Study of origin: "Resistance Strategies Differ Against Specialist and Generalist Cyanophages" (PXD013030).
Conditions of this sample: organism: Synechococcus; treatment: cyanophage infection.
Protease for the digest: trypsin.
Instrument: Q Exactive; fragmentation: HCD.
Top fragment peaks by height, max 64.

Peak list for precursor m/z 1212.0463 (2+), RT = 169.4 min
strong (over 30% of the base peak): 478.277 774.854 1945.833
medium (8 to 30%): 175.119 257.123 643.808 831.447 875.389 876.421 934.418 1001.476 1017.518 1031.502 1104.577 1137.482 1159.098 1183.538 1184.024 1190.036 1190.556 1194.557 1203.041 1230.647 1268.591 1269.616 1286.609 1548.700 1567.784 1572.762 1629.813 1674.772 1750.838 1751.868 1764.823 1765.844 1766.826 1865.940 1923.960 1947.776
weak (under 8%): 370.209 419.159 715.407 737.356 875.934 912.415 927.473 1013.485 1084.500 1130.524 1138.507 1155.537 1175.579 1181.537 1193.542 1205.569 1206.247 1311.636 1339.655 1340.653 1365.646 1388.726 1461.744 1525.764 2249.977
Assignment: [+57.0215]-AQLGEGFDFDRETYGSDGVFR, 65% / none of these, 35%
Measured neutral mass: 2422.078 Da
Interpreted peaks: y1 (175.119); y4 (478.277); y7 (737.356); y9 (1001.476); y11 (1286.609); y11++ (643.808); y13 (1548.700); y13++ (774.854); y16++ (934.418); b2 (257.123); b3 (370.209); b8 (875.389); b10 (1137.482); b17 (1945.833); y11-H2O (1268.591); prec-H2O++ (1203.041)